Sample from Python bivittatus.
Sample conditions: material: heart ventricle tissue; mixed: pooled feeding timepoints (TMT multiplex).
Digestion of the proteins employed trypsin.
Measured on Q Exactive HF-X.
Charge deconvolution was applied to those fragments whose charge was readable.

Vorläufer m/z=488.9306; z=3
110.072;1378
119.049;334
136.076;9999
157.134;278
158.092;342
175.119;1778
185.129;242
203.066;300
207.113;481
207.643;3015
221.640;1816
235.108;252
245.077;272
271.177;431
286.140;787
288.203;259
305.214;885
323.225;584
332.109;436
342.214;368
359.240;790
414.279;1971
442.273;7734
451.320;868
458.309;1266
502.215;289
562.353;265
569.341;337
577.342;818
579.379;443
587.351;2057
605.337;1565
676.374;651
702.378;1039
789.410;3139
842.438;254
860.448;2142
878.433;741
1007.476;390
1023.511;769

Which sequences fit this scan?
- [TMTpro]-HYASDEVAIR (confident, 99%)

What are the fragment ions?
110.07 is imm. H | 136.08 is imm. Y | 157.13 is int AI-CO | 158.09 is y1-NH3 | 175.12 is y1 | 185.13 is int AI | 203.07 is int SD | 207.11 is int YA-CO | 221.64 is b1++ | 235.11 is int YA | 245.08 is int DE | 271.18 is y2-NH3 | 288.20 is y2 | 305.21 is whole tag | 332.11 is int SDE | 342.21 is y3-NH3 | 359.24 is y3 | 414.28 is a1 | 442.27 is b1 | 458.31 is y4 | 569.34 is y5-H2O | 577.34 is a2 | 587.35 is y5 | 605.34 is b2 | 676.37 is b3 | 702.38 is y6 | 789.41 is y7 | 842.44 is y8-H2O | 860.45 is y8 | 878.43 is b5 | 1007.48 is b6 | 1023.51 is y9

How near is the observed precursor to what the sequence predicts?
The theoretical m/z is 488.9304, which gives an error of +0.4 ppm.

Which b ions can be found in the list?
b1, b2, b3, b5 and b6.